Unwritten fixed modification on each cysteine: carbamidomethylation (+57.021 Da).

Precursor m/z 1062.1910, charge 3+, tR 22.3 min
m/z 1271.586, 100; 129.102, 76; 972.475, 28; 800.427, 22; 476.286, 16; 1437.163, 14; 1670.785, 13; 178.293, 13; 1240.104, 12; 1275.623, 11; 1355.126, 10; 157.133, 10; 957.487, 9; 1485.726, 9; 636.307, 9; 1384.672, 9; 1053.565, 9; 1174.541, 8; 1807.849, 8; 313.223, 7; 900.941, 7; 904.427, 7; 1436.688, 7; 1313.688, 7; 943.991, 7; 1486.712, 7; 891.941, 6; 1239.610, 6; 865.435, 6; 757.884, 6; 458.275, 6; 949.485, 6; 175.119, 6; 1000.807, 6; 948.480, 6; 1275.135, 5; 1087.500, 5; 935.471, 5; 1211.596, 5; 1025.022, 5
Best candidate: ALKYCAGWADKIHGQTIPSDGDIFTYTR
Confidence: 0.99
Theoretical neutral mass: 3183.5448 Da
Intensity explained: 68%
Measured neutral mass: 3183.551 Da
Order not shown by the fragments: A1-L2, G7-D10, K11-I12, G14-Q15, G21-D22, I23-T27
Ions assigned:
m/z 1271.586, 100 (y11); 129.102, 76 (none); 972.475, 28 (y8); 800.427, 22 (y6); 476.286, 16 (b4); 1437.163, 14 (none); 1670.785, 13 (y15); 178.293, 13 (none); 1240.104, 12 (y22(2+) isotope); 1275.623, 11 (none); 1355.126, 10 (y24(2+)); 157.133, 10 (a2); 957.487, 9 (b17(2+)); 1485.726, 9 (y13); 636.307, 9 (b5); 1384.672, 9 (y12); 1053.565, 9 (none); 1174.541, 8 (y10); 1807.849, 8 (y16); 313.223, 7 (b3); 900.941, 7 (b16(2+)); 904.427, 7 (y16(2+)); 1436.688, 7 (y25(2+)); 1313.688, 7 (none); 943.991, 7 (none); 1486.712, 7 (none); 891.941, 6 (b16-H2O(2+)); 1239.610, 6 (y22(2+)); 865.435, 6 (none); 757.884, 6 (b13(2+)); 458.275, 6 (b4-H2O); 949.485, 6 (none); 175.119, 6 (y1); 1000.807, 6 (y26(3+)); 948.480, 6 (b17-H2O(2+)); 1275.135, 5 (y23(2+)); 1087.500, 5 (y9); 935.471, 5 (none); 1211.596, 5 (none); 1025.022, 5 (y18(2+))

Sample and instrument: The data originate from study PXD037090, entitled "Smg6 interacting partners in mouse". Sampled organism(s): Mus musculus. Sample conditions: material: chromatoid body from testis; genotype: Smg6 germ-cell conditional knockout (Ngn3-Cre); extract: DDX4 immunoprecipitation (chromatoid body isolation). The digest was prepared with trypsin. MS instrument: LTQ Orbitrap Elite | fragmentation: HCD.